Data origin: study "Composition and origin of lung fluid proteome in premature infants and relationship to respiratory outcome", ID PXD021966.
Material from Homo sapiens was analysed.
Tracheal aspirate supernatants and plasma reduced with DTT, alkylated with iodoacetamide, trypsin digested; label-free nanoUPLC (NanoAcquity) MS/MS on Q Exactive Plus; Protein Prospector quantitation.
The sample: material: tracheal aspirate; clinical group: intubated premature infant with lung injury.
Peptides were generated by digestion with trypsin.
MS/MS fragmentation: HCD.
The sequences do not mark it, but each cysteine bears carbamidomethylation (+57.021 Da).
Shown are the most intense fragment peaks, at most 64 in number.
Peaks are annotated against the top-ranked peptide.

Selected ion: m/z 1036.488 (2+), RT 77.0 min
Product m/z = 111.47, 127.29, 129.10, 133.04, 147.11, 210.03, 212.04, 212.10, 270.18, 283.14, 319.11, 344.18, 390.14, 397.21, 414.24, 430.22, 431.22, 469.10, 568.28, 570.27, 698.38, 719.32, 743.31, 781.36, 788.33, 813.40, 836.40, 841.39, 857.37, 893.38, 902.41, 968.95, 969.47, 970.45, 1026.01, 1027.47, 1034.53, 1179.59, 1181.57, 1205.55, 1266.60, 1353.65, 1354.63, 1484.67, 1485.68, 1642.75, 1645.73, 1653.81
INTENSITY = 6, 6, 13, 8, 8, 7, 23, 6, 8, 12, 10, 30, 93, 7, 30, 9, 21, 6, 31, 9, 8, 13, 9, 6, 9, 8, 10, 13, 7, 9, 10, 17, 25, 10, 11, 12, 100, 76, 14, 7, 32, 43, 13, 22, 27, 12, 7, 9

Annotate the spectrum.
y10 = 1179.59; y12 = 1353.65; y11 = 1266.60; y5 = 568.28; y3 = 344.18; y13 M+1 = 1485.68; y13 = 1484.67; y4 = 431.22; y7 = 841.39; b7 = 719.32; y15 = 1642.75; precursor-H2O 2+ = 1027.47; internal CGT = 319.11; b9 = 893.38; b6-H2O = 570.27; b4 = 430.22; b8-H2O = 788.33; b3 = 270.18; immonium C(cam) = 133.04

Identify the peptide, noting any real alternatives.
#1 LGVCGTMSSPLQCIHSPDL: 0.99

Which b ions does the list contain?
b3, b4, b7 and b9.

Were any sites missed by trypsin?
No, none.

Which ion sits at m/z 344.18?
m/z 344.18 is due to y3, that is, the last 3 residues (PDL), charge 1+.

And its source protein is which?
Pulmonary surfactant-associated protein B (SFTPB, P07988), residues 363 to 381.